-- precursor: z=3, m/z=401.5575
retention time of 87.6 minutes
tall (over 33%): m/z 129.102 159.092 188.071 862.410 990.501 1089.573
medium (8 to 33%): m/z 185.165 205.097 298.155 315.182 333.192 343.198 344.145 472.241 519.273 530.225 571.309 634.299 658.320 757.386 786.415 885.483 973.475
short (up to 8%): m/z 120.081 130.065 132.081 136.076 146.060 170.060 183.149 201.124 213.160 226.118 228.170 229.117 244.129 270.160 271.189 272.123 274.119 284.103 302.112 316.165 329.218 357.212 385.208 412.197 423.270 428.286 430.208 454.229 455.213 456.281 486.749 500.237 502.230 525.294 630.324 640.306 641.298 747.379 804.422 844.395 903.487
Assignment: IVKDLDWKW, 99%
Chemical formula: C59H87N13O14; Theoretical neutral mass: 1201.6495 Da; Share of listed intensity explained: 50%; Cleavages seen: 8 of 8; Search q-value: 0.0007; Protein match: Sphingolipid delta(4)-desaturase DES1 (DEGS1, O15121); Species: Homo sapiens; Precursor neutral mass: 1201.651 Da; Order not fixed by the main ion series: none
Annotated peaks: {"imm(W)": 159.092, "a(2)": 185.165, "y(1)": 205.097, "b(2)": 213.160, "y(2)-H2O": 315.182, "y(2)-NH3": 316.165, "y(2)": 333.192, "internal-VKD": 343.198, "internal-DLD": 344.145, "internal-KDL": 357.212, "a(4)": 428.286, "internal-DWK": 430.208, "b(4)": 456.281, "internal-KDLD": 472.241, "y(7)-H2O²⁺": 486.749, "y(3)": 519.273, "internal-DLDW": 530.225, "y(4)": 634.299, "y(5)": 747.379, "y(6)-H2O": 844.395, "y(6)": 862.410, "y(7)-NH3": 973.475, "y(7)": 990.501, "y(8)": 1089.573}

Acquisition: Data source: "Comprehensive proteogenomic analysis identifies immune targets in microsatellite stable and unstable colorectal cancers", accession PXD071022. The sample comes from Homo sapiens. Sample conditions: material: primary tumor tissue (colon); clinical group: colorectal adenocarcinoma; extract: HLA class I peptides (W6/32 immunoprecipitation). The workflow contained no protease digestion step. Instrument of acquisition: Orbitrap Ascend.